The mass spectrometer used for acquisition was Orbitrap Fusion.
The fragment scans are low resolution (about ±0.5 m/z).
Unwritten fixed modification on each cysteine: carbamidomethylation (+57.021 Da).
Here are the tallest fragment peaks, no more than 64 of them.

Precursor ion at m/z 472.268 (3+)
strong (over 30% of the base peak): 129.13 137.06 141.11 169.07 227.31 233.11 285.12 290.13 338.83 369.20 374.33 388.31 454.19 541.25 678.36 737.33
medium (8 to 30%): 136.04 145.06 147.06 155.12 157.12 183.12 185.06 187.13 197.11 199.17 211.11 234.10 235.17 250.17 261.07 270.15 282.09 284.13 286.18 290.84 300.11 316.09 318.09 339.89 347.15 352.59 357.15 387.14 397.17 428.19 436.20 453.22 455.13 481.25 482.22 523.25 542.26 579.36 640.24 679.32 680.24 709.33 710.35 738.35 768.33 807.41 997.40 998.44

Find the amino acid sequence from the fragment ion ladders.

The precursor at m/z 472.268, charge 3+, has a neutral mass of 1413.782 Da.

y-ion ladder, read starting at the C-terminus, from H2O plus a proton (19.018):
y(n) 155.12: +136.10 = an open gap
y(n) 270.15: +115.03 = D
y(n) 357.15: +87.00 = S
y(n) 454.19: +97.04 = P
y(n) 541.25: +87.06 = S
y(n) 640.24: +98.99 = V
y(n) 737.33: +97.09 = P
y(n) 997.40: +260.07 = a mass that would fit E + M, or F + L/I, or L/I + M(+15.99), or P + Y
Step from the last y ion to MH+: 417.39 = an open gap

b series, read from the N-terminus, beginning at a proton (1.007):
b2 169.07: +168.06 = a mass that would fit A + P
b3 282.09: +113.02 = L/I
b(n) 678.36: +396.27 = an open gap

Given the precursor mass, the b ion at 282.09 and the y ion at 997.40 break bonds that are 136.31 apart: an open gap

Sequence with mass gaps: <gap 168.06>L<gap 136.31><gap 260.07>PVSPSD<gap 136.10>. Any L could be I.

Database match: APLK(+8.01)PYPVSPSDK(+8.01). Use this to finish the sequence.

168.06 = AP (calculated 168.090)
136.31 = K(+8.01) (calculated 136.109)
260.07 = PY (calculated 260.116)
136.10 = K(+8.01) (calculated 136.109)
Whole peptide: calculated 1413.784 Da, measured 1413.782.

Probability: 0.99
Ions assigned:
ion	m/z
y1-H2O+	137.06
y4+	454.19
y5+	541.25
b2+	169.07
y7+	737.33
b6+	678.36
a2+	141.11
b7++	388.31
y7++	369.20
y1+	155.12
y3+	357.15
y9+	997.40
y5+ iso1	542.26
b9++	481.25
y2+	270.15
y6+	640.24
immonium Y	136.04
y7+ iso1	738.35
b3+	282.09
y5-H2O+	523.25
y4+ iso1	455.13
b6+ iso1	679.32
y9+ iso1	998.44
y4-H2O+	436.20